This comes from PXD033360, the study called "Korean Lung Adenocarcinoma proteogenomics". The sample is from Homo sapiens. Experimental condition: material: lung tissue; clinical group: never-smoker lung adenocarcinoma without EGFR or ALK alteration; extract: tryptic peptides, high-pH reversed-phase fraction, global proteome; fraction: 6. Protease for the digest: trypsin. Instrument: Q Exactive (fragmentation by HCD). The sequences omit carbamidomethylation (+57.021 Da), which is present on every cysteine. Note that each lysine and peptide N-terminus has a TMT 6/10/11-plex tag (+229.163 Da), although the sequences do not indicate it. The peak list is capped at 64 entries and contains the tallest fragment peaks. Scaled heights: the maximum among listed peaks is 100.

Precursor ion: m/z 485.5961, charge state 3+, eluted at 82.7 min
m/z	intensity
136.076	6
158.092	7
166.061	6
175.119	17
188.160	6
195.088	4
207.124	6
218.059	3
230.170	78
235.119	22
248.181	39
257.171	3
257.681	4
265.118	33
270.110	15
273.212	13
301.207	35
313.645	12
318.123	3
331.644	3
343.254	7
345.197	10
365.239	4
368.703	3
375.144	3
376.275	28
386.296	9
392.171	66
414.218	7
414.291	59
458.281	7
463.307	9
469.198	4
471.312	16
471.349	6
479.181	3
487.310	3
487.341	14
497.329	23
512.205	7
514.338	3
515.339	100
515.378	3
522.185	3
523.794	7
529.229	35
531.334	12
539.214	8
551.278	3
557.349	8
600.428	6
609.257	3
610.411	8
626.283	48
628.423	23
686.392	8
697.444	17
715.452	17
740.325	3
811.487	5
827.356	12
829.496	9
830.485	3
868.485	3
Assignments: y1 = 175.119, y3 = 392.171, y4 = 529.229, y4++ = 265.118, y5 = 626.283, y5++ = 313.645, y6 = 740.325, y7 = 827.356, b1 = 301.207, b2 = 414.291, b3 = 515.339, b4 = 628.423, b5 = 715.452, b6 = 829.496, y1-NH3 = 158.092, y2-NH3 = 318.123, y3-NH3 = 375.144, y4-NH3 = 512.205, y5-NH3 = 609.257, b3-H2O = 497.329, b4-H2O = 610.411, b5-H2O = 697.444, b6-H2O = 811.487, b8-NH3++ = 523.794, a1 = 273.212, a2 = 386.296, a3 = 487.341, a4 = 600.428, HG internal = 195.088, PH-CO internal = 207.124, GC internal = 218.059, PH internal = 235.119, cleaved tag = 230.170
Sequence: ALTISNPHGCR
Reliability: 0.99
Not ruled out: none in contention
Calculated monoisotopic mass: 1453.7663 Da
Precursor mass error: +0.1 ppm
Intensity explained: 74%
Bond coverage: 9 of 10
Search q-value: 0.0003
From protein: Interferon regulatory factor 5 (IRF5, Q13568)
Residues: 263-273
Residues whose order the peaks leave open: G9-C10